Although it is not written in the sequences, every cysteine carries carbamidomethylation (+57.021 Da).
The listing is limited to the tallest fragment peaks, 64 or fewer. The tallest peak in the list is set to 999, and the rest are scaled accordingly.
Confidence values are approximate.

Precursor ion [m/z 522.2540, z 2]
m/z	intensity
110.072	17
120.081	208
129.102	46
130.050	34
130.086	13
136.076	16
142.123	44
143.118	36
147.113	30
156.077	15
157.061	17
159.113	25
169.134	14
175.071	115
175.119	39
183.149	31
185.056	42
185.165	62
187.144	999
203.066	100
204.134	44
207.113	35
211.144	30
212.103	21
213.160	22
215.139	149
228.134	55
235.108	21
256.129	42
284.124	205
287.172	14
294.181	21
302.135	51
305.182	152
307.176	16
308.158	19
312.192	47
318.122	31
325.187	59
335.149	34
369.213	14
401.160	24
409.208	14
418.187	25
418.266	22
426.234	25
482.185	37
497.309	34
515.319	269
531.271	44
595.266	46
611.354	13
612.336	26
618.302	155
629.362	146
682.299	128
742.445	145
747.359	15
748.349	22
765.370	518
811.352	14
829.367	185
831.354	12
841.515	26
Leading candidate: TIFSLM[Oxidation]CR, 99%
Elemental formula: C44H74N12O13S2
Error: -0.5 ppm
Intensity explained: 53%
Residues the ladder does not order: T1-I2
Peak labels: 175.119 = y1 | 335.149 = y2 | 482.185 = y3 | 595.266 = y4 | 682.299 = y5 | 829.367 = y6 | 215.139 = b2 | 318.122 = y2-NH3 | 418.187 = y3-CH4SO | 531.271 = y4-CH4SO | 618.302 = y5-CH4SO | 765.370 = y6-CH4SO | 811.352 = y6-H2O | 187.144 = a2 | 120.081 = Imm-F

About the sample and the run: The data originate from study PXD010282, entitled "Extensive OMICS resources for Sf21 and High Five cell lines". Species in the dataset: Spodoptera frugiperda and Trichoplusia ni. Sample conditions: strain: Sf21; material: cells; extract: tryptic peptides, high pH reversed-phase prefractionated; method: MaxQuant Andromeda peak list, HCD FTMS. The digest was prepared with trypsin. Charge deconvolution was applied to those fragments whose charge was readable.